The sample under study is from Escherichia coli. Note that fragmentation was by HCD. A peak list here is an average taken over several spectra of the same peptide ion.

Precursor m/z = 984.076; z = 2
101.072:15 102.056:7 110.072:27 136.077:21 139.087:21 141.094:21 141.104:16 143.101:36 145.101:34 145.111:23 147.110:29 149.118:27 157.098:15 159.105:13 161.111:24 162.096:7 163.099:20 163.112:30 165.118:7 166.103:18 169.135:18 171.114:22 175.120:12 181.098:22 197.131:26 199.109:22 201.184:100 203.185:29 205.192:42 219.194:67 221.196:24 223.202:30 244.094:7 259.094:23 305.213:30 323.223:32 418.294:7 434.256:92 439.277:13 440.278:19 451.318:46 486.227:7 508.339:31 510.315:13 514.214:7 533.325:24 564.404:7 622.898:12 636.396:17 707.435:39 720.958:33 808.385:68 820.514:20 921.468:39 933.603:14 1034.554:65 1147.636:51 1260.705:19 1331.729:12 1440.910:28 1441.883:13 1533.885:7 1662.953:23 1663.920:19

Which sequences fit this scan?
1) [iTRAQ8plex]-EVC[Carbamidomethyl]DLLLLAQGK[iTRAQ8plex] (confidence 99%)

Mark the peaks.
434.256 = b1; 808.385 = b4; 1034.554 = b6; 1147.636 = b7; 451.318 = y1; 707.435 = y4; 921.468 = b5; 508.339 = y2; 305.213 = intact tag; 533.325 = b2; 820.514 = y5; 1260.705 = b8; 636.396 = y3; 101.072 = Q immonium; 933.603 = y6; 1331.729 = b9; 1533.885 = y11; 102.056 = E immonium

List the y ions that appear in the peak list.
y1, y2, y3, y4, y5, y6 and y11.

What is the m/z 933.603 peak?
The ion y6 accounts for m/z 933.603: the last 6 residues (LLAQGK), charge 1+.

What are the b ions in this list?
b1, b2, b4, b5, b6, b7, b8 and b9.